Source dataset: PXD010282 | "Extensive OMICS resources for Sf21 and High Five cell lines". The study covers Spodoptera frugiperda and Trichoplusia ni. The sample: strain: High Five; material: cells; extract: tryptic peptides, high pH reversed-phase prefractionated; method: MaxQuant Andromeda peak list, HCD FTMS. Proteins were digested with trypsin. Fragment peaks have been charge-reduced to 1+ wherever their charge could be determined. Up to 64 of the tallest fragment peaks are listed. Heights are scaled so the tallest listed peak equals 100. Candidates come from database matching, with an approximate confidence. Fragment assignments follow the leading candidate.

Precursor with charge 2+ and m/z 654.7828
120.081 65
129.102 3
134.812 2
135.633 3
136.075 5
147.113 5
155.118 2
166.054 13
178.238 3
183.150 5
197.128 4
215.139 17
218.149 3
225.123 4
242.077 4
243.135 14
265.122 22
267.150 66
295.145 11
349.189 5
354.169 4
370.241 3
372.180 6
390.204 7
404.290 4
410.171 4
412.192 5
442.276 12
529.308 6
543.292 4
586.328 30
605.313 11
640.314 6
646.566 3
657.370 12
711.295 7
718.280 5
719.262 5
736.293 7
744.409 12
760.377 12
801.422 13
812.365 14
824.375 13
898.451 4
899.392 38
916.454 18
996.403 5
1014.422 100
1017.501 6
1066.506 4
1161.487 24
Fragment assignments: y1 +K at 147.113; y2 +A at 218.149; y3 +M at 349.189; y5 +YQ at 640.314; y7 +GD at 812.365; y8 +S at 899.392; y9 +D at 1014.422; y10 +F at 1161.487; b2 +FF at 295.145; b3 +D at 410.171; y1-H2O at 129.102; y9-H2O at 996.403; a2 at 267.150; F immonium at 120.081; Y immonium at 136.075
Likeliest peptide: FFDSGDYQMAK
Probability: 99%
Not ruled out: none found
Molecular formula: C59H81N13O19S | Monoisotopic mass: 1307.5492 Da | Error: +1.4 ppm | Cleavages seen: 8 of 10 | Observed mass: 1307.551 Da | Residues whose order the peaks leave open: G5-D6, Y7-Q8